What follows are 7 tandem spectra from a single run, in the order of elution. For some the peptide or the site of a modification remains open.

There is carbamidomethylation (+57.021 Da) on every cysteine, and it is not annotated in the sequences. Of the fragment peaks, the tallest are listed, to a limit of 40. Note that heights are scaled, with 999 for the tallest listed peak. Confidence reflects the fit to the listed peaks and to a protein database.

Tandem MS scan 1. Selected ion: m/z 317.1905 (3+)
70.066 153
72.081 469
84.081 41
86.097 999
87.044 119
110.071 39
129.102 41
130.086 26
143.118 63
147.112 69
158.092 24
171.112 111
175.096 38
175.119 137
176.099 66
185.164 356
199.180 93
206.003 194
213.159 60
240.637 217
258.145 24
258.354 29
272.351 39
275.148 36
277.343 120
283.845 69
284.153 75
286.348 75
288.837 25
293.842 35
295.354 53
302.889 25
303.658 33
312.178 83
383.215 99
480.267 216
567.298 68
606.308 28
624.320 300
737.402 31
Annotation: immonium P at 70.066; immonium V at 72.081; immonium L/I at 86.097; immonium H at 110.071; int LG-CO at 143.118; y1-NH3 at 158.092; int LG at 171.112; y1 at 175.119; a2 at 185.164; b2 at 213.159; y4 2+ at 240.637; int LGS at 258.145; y5-H2O 2+ at 275.148; y5 2+ at 284.153; y6-H2O 2+ at 303.658; y2 at 312.178; y3 at 383.215; y4 at 480.267; y5 at 567.298; y6-H2O at 606.308; y6 at 624.320; y7 at 737.402
Interpretation: VILGSPAHR [99%]
Mods: none; Elemental formula: C42H72N14O11; Calculated monoisotopic mass: 948.5505 Da; Precursor error: -0.9 ppm; Bonds covered: 7 of 8; Source protein: Serine protease HTRA2, mitochondrial (Htra2, Q9JIY5); Organism: Mus musculus; Neutral mass: 948.550 Da

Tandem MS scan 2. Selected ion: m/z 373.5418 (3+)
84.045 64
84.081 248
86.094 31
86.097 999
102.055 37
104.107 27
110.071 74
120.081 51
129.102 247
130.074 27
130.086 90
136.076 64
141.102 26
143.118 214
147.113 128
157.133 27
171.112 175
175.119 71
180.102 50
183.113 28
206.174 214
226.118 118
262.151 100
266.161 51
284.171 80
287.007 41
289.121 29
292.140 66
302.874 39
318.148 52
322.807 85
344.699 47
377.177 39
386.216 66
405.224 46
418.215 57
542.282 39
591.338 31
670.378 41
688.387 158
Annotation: immonium K-NH3 at 84.081; immonium L/I at 86.097; immonium H at 110.071; y1-H2O at 129.102; y1-NH3 at 130.086; a2 at 143.118; y1 at 147.113; b2 at 171.112; y2-H2O at 266.161; y2 at 284.171; int PGH at 292.140; int GIM[+15.9949] at 318.148; y6 2+ at 344.699; y7-CH4SO 2+ at 386.216; int PGHI at 405.224; y7 2+ at 418.215; int PGHIH at 542.282; y5 at 591.338; y6 at 688.387
Interpretation: IGIM[+15.9949]PGHIHK [99%]
Mods: oxidation on M4; Elemental formula: C50H83N15O12S; Calculated monoisotopic mass: 1117.6066 Da; Precursor error: -2.7 ppm; Bonds covered: 6 of 9; Source protein: Succinate--CoA ligase [ADP/GDP-forming] subunit alpha, mitochondrial (Suclg1, Q9WUM5); Organism: Mus musculus; Neutral mass: 1117.604 Da

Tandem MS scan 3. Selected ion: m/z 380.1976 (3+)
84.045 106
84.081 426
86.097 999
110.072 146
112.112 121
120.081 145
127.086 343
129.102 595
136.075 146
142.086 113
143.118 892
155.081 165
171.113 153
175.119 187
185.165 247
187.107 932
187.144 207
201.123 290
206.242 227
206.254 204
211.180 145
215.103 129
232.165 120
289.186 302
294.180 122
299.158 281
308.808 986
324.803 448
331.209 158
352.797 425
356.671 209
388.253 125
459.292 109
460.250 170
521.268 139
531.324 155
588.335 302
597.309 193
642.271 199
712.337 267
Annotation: immonium E-H2O at 84.045; immonium L/I at 86.097; immonium H at 110.072; y1 at 175.119; a2 at 187.107; b2 at 215.103; y5 2+ at 299.158; y3 at 331.209; y6 2+ at 356.671; y4 at 460.250; y5 at 597.309; y6 at 712.337
Interpretation: DVLVDHEGVR [90%]
Mods: none; Elemental formula: C48H79N15O17; Calculated monoisotopic mass: 1137.5778 Da; Precursor error: -6.0 ppm; Bonds covered: 6 of 9; Source protein: Queuosine 5'-phosphate N-glycosylase/hydrolase (QNG1, G3X8U3); Organism: Mus musculus; Neutral mass: 1137.571 Da

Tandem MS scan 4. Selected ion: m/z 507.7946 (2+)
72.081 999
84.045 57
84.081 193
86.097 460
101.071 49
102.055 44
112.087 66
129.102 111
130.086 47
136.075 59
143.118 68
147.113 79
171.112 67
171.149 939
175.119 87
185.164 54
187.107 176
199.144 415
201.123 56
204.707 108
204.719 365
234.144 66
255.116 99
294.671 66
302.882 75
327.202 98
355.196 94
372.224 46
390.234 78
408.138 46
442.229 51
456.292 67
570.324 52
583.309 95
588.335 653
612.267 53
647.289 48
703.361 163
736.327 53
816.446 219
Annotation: immonium V at 72.081; immonium K-NH3 at 84.081; immonium L/I at 86.097; y1-H2O at 129.102; y1-NH3 at 130.086; y1 at 147.113; a2 at 171.149; int VS at 187.107; b2 at 199.144; y2 at 234.144; y6 2+ at 294.671; int PTGV at 355.196; y4-H2O at 372.224; y4 at 390.234; int PTGVS at 442.229; y6-H2O at 570.324; y6 at 588.335; y7 at 703.361; y8 at 816.446
Interpretation: VVLDPTGVSK [99%]
Mods: none; Elemental formula: C45H79N11O15; Calculated monoisotopic mass: 1013.5757 Da; Precursor error: -1.0 ppm; Bonds covered: 6 of 9; Source protein: tRNA selenocysteine 1-associated protein 1 (Trnau1ap, Q80VC6); Organism: Mus musculus; Neutral mass: 1013.575 Da

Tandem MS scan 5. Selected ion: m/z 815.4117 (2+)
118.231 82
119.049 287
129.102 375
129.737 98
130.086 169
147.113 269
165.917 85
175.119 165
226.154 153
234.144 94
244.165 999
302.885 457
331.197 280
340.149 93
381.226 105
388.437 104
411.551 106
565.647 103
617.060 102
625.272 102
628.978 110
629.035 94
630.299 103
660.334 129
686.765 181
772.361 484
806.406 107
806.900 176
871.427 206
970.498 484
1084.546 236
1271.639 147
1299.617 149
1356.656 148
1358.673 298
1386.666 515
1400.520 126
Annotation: y1-H2O at 129.102; y1-NH3 at 130.086; y1 at 147.113; y2-H2O at 226.154; y2 at 244.165; y3 at 331.197; b3 at 381.226; y6 at 660.334; b6 at 772.361; p-H2O 2+ at 806.406; p-NH3 2+ at 806.900; b7 at 871.427; b8 at 970.498; b9 at 1084.546; a11 at 1271.639; b11 at 1299.617; a12 at 1358.673; b12 at 1386.666
Interpretation: [-17.0265]-QLRFEDVVNQSSPK [99%]
Mods: cyclisation to pyroglutamate on the N-terminus; Elemental formula: C71H112N20O24; Calculated monoisotopic mass: 1628.8158 Da; Precursor error: -4.3 ppm; Bonds covered: 8 of 13; Source protein: Nucleolysin TIAR (Tial1, P70318); Organism: Mus musculus; Neutral mass: 1628.809 Da

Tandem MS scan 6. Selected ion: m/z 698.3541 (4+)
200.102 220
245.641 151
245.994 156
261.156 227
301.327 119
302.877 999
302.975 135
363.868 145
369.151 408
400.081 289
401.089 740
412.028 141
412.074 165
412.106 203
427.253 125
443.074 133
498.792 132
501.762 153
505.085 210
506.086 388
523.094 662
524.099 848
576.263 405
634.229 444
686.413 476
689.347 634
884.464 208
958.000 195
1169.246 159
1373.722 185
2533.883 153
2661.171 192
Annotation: b2 at 200.102; y2 at 261.156; y5 at 576.263; y6 at 689.347; y16 2+ at 884.464; y17 2+ at 958.000
Interpretation: AQDTAELFFEDVRLPANALLGEENK [90%]
Mods: none; Elemental formula: C123H192N32O42; Calculated monoisotopic mass: 2789.3872 Da; Precursor error: +0.0 ppm; Bonds covered: 6 of 24; Source protein: Long-chain specific acyl-CoA dehydrogenase, mitochondrial (Acadl, P51174); Organism: Mus musculus; Neutral mass: 2789.387 Da

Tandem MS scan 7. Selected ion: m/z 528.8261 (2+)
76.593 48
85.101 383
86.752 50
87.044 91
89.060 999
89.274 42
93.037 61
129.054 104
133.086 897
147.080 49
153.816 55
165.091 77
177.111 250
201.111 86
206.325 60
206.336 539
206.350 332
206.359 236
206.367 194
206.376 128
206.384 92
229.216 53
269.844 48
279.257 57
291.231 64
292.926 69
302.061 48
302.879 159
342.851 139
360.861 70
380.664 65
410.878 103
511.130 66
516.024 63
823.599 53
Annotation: nothing assigned
Interpretation: no reliable match
Neutral mass: 1055.638 Da

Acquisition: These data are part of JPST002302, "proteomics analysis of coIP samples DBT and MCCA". The sample derives from Mus musculus. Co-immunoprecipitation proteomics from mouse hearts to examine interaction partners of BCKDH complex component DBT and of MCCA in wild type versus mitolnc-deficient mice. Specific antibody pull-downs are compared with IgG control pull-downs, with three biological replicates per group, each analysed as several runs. Recorded for this sample: treatment: IgG control pull-down. Enzyme used for proteolysis: trypsin. Data were collected with HCD fragmentation on Q Exactive.